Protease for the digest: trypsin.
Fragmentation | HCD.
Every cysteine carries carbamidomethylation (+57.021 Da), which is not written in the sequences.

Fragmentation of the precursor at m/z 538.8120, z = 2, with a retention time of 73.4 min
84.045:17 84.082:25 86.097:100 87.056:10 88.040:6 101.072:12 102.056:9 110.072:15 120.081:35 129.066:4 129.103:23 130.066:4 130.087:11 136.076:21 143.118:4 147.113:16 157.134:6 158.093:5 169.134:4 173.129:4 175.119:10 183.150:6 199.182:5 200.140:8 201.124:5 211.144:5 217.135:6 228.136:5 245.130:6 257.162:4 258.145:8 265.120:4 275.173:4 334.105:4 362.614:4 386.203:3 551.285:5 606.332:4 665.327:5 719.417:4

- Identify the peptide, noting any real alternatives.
  LPFIVVM(ox)NK [high, 99%]

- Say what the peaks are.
  147.11 -> y(1) +K | 606.33 -> y(5) | 719.42 -> y(6) +I | 211.14 -> b(2) +LP | 129.10 -> y(1)-H2O | 130.09 -> y(1)-NH3 | 183.15 -> a(2) | 217.14 -> int. PF-CO | 245.13 -> int. PF | 84.08 -> imm. K-NH3 | 86.10 -> imm. L/I | 87.06 -> imm. N | 120.08 -> imm. F

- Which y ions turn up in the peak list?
  y1, y5 and y6.